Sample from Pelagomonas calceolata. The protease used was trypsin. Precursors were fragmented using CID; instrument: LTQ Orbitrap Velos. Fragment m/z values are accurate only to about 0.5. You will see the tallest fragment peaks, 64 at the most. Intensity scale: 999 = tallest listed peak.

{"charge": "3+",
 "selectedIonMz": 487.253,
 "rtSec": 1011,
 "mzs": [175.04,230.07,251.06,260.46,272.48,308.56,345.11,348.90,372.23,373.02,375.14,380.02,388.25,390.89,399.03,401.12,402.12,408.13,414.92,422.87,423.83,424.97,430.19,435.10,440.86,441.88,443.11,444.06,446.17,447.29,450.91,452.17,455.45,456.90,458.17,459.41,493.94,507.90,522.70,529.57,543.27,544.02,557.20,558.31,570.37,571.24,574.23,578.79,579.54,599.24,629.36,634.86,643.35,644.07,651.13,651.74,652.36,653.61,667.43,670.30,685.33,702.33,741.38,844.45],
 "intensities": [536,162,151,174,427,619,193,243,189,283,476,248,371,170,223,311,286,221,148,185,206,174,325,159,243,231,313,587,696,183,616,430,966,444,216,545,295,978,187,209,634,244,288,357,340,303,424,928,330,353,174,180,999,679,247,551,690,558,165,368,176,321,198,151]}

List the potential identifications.
[TMT6plex]-DRDAAQQAAER
Certainty: 99%

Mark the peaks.
* 175.04 = y(1)
* 251.06 = b(2)^2+
* 345.11 = b(1)
* 375.14 = y(3)
* 380.02 = b(5)^2+
* 422.87 = y(8)^2+
* 444.06 = b(6)^2+
* 446.17 = y(4)
* 447.29 = y(4) 13C
* 507.90 = b(7)^2+
* 543.27 = b(8)^2+
* 558.31 = y(10)^2+
* 574.23 = y(5)
* 578.79 = b(9)^2+
* 643.35 = b(10)^2+
* 702.33 = y(6)
* 844.45 = y(8)

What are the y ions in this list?
y1, y3, y4, y5, y6, y8 and y10.

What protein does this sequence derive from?
Glycine zipper domain-containing protein (PECAL_1P01790, A0A8J2S2Z1), residues 159 to 169; the same sequence is also encoded elsewhere (other genes: 1).

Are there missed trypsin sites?
The count is 1, after R2.

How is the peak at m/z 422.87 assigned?
The signal at m/z 422.87 corresponds to y(8)^2+, namely the last 8 residues (AAQQAAER), charge 2+.